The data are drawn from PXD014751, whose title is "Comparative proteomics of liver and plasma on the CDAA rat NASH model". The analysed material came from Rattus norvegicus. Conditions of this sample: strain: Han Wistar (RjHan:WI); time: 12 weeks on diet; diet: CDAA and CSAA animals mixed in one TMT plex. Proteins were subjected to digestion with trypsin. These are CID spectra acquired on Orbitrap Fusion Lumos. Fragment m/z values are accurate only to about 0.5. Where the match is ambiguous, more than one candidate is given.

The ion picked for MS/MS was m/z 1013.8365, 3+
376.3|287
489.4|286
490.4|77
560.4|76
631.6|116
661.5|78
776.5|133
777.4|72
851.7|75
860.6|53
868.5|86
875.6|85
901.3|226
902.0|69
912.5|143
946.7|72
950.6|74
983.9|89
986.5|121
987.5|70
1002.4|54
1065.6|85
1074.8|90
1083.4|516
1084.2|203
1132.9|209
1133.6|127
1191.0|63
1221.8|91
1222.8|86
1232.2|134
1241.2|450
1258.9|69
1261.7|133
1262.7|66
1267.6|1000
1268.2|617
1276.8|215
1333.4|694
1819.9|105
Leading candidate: (+229.16)-EEGAQELNC(+57.02)NDETVFQAVDTALK(+229.16) (near certain)
Molecular formula: C123[13C]8H209N31[15N]2O47S; Theoretical neutral mass: 3038.4908 Da; Cleavages seen: 12 of 22; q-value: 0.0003; Observed mass: 3038.488 Da; Cleavage: one end was not made by the enzyme; Residues whose order the peaks leave open: E1-E2, G3-L7, N8-T13
Marked peaks: 376.3 is y1 | 489.4 is y2 | 560.4 is y3 | 661.5 is y4 | 776.5 is y5 | 875.6 is y6 | 946.7 is y7 | 1074.8 is y8 | 1221.8 is y9 | 1276.8 is y21^2+ | 986.5 is b7 | 860.6 is b13^2+ | 983.9 is b15^2+ | 1083.4 is b17^2+ | 1132.9 is b18^2+ | 490.4 is y2 M+1 | 777.4 is y5 M+1 | 987.5 is b7 M+1 | 1222.8 is y9 M+1